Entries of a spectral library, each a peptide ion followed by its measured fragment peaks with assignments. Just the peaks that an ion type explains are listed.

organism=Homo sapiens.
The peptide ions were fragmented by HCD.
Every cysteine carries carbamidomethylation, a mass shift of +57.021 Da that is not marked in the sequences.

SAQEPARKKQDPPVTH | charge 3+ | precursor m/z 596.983
550.30/100 = y5
156.08/67 = y1
687.39/50 = y12^2
131.08/41 = a2
620.33/30 = b11^2
257.12/28 = y2
159.08/24 = b2
751.91/24 = y13^2
817.44/23 = b15^2
110.07/21 = Imm-H
591.31/18 = precursor-NH3^3
287.13/17 = b3
815.93/17 = y14^2
766.91/13 = b14^2
101.07/12 = Imm-Q
239.11/11 = y2-H2O
1239.65/8 = b11
258.11/8 = int(QE)
453.25/8 = y4
416.18/7 = b4
395.23/7 = int(PPVT)
230.11/6 = int(QE-CO)
668.86/6 = b12^2
562.81/6 = b10^2
665.32/5 = y6
Reliability: very high, 99%

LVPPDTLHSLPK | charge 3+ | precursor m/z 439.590
185.16/100 = a2
244.17/99 = y2
129.10/49 = y1-H2O
110.07/35 = Imm-H
147.11/33 = y1
213.16/28 = b2
504.28/27 = y9^2
226.15/25 = y2-H2O
552.81/15 = y10^2
1007.54/13 = y9
368.87/11 = y10^3
130.09/10 = y1-NH3
213.09/10 = int(PD)
524.27/5 = int(PPDTL)
444.28/5 = y4
338.18/5 = int(LHS)
495.27/5 = y9-H2O^2
201.12/5 = int(SL)
314.13/4 = int(PDT)
910.50/4 = y8
581.34/4 = y5
197.13/4 = int(VP)
651.31/4 = int(PDTLHS)
795.46/4 = y7
661.33/3 = int(PPDTLH)
893.48/3 = y8-NH3
225.10/3 = int(HS)
564.28/3 = int(PDTLH)
215.14/3 = int(TL)
357.25/3 = y3
Reliability: very high, 99%